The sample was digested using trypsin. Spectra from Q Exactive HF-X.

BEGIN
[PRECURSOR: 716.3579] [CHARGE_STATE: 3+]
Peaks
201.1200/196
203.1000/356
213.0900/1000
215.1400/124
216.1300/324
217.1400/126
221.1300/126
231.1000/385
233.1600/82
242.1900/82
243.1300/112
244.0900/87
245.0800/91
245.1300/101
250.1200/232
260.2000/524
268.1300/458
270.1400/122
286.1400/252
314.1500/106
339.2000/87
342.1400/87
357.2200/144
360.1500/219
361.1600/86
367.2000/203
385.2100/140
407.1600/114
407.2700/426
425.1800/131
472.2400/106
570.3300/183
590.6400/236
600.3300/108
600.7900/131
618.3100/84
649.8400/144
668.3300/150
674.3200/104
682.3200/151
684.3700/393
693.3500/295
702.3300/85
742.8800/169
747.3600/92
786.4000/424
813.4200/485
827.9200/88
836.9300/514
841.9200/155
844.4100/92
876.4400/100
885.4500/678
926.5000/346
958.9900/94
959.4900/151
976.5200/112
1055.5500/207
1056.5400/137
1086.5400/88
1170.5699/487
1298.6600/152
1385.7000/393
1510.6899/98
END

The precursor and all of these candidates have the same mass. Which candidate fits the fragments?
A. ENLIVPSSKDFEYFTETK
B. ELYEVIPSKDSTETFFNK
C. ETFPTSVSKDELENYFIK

C
b and y ions matched to peaks: 1 for A, 1 for B and 18 for C.

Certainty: almost certain, 99%
Annotated peaks: 260.2000 (y2) | 407.2700 (y3) | 570.3300 (y4) | 684.3700 (y5) | 813.4200 (y6) | 926.5000 (y7) | 1055.5500 (y8) | 1170.5699 (y9) | 1298.6600 (y10) | 649.8400 (y10++) | 1385.7000 (y11) | 693.3500 (y11++) | 742.8800 (y12++) | 786.4000 (y13++) | 836.9300 (y14++) | 885.4500 (y15++) | 590.6400 (y15+++) | 958.9900 (y16++) | 231.1000 (b2) | 827.9200 (y14-H2O++) | 876.4400 (y15-H2O++) | 213.0900 (b2-H2O) | 360.1500 (b3-H2O) | 959.4900 (b9-H2O) | 203.1000 (a2) | 245.0800 (internal-DE) | 245.1300 (internal-FP) | 268.1300 (internal-PTS-H2O) | 286.1400 (internal-PTS) | 385.2100 (internal-PTSV) | 407.1600 (internal-ENY) | 425.1800 (internal-NYF) | 472.2400 (internal-PTSVS)